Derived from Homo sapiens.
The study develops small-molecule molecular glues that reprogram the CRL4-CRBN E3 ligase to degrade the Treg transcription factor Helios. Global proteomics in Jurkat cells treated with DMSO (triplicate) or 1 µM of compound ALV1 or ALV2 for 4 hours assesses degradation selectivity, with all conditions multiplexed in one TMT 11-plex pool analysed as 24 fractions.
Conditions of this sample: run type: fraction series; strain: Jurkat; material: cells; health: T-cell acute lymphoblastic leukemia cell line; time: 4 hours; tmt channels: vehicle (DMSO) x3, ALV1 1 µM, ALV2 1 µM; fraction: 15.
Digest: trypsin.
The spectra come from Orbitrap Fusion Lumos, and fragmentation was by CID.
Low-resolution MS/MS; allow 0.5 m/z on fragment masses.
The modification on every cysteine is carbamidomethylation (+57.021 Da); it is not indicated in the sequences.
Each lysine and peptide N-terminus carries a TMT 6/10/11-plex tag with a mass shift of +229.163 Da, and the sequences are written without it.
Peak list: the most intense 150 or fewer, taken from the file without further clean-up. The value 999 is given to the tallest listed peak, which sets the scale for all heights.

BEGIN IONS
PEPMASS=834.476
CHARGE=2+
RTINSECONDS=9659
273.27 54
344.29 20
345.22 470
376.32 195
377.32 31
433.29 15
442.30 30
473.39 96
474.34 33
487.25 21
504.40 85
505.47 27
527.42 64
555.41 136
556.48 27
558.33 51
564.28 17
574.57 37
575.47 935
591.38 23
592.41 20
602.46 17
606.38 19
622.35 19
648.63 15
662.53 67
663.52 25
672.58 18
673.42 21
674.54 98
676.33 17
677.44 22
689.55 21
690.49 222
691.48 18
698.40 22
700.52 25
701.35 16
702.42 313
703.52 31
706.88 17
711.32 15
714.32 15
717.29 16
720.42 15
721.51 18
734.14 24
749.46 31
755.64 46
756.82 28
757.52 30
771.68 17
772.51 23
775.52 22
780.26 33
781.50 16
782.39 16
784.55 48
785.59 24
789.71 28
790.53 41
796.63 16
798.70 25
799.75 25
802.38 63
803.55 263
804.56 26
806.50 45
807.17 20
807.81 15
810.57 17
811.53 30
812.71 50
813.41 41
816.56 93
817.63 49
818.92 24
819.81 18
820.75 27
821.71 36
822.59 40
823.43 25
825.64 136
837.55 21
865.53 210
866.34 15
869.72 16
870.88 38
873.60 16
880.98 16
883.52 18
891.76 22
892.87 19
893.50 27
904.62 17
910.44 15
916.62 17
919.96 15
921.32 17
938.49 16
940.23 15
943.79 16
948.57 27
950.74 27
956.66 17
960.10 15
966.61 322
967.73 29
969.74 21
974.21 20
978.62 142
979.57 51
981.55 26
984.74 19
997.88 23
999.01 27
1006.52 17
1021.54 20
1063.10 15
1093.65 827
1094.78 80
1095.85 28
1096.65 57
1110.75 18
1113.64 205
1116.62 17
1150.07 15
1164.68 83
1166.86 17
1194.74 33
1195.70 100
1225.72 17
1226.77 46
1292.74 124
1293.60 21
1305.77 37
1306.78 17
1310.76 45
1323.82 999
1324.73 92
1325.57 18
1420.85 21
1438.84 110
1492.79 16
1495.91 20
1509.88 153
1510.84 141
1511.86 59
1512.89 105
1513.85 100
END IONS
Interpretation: DPLFYLDAQK
Posterior probability: 99%
Other candidates: none close
Theoretical neutral mass: 1666.9336 Da
Intensity explained: 65%
Source protein: Long-chain fatty acid transport protein 4 (SLC27A4, Q6P1M0)
Location: 613-622
Residues whose order the peaks leave open: none
Peak annotations: b1 = 345.22, y1 = 376.32, y1 13C = 377.32, b2 = 442.30, y2 = 504.40, y2 13C = 505.47, a3 = 527.42, b3 = 555.41, b3 13C = 556.48, y3 = 575.47, y4-17 = 673.42, a4 = 674.54, y4 = 690.49, y4 13C = 691.48, b4 = 702.42, b4 13C = 703.52, y5 = 803.55, y5 13C = 804.56, parent-18^2 = 825.64, a5 = 837.55, b5 = 865.53, b5 13C = 866.34, y6-18 = 948.57, y6 = 966.61, y6 13C = 967.73, b6 = 978.62, b6 13C = 979.57, b7 = 1093.65, b7 13C = 1094.78, y7-17 = 1096.65, y7 = 1113.64, b8 = 1164.68, y8 = 1226.77, b9 = 1292.74, b9 13C = 1293.60, y9-18 = 1305.77, y9 = 1323.82, y9 13C = 1324.73